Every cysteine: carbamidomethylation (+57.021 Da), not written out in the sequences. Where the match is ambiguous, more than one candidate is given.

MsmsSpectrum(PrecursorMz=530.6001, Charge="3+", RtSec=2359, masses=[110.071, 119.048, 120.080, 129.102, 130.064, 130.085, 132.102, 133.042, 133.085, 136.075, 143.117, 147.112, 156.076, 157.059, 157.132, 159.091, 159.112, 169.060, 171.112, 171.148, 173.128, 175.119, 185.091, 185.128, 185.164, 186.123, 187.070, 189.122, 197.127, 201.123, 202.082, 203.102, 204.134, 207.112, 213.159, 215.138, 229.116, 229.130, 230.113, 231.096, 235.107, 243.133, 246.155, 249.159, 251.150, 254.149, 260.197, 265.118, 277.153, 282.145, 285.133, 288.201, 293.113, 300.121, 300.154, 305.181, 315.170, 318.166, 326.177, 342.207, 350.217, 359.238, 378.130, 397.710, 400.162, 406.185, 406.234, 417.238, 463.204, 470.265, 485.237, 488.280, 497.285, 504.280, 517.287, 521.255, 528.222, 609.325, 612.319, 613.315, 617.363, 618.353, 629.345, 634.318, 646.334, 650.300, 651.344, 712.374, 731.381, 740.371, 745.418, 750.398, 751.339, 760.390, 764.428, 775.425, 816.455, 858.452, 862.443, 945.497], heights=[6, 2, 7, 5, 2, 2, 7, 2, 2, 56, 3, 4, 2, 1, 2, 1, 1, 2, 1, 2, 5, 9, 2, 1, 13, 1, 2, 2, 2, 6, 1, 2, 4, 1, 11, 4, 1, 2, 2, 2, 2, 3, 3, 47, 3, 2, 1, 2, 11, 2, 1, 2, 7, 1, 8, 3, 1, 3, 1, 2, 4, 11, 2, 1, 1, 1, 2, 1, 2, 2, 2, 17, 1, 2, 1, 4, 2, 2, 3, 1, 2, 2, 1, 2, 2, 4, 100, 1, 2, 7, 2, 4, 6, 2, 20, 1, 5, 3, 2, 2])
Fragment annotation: 185.16 a2 | 213.16 b2 | 120.08 F immonium | 740.37 b6 | 751.34 y7 | 110.07 H immonium | 129.10 y1-H2O | 521.26 y5 | 204.13 y2 | 350.22 b3 | 650.30 y6 | 147.11 y1 | 305.18 y3 | 130.09 y1-NH3 | 186.12 y2-H2O | 712.37 a6 | 497.29 b4
Proposed sequence: VLHFDQVTEN[Deamidated]TTGK
Probability correct: 0.98
Elemental formula: C69H108N18O25; Matched intensity: 16%; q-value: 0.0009; Measured neutral mass: 1588.778 Da

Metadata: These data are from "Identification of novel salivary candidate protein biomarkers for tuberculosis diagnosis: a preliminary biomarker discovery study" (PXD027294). Species: Homo sapiens. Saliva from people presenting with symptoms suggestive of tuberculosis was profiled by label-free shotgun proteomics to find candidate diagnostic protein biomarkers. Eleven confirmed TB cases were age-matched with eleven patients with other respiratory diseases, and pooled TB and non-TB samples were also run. Proteins were digested with trypsin. MS instrument: Q Exactive | fragmentation: HCD.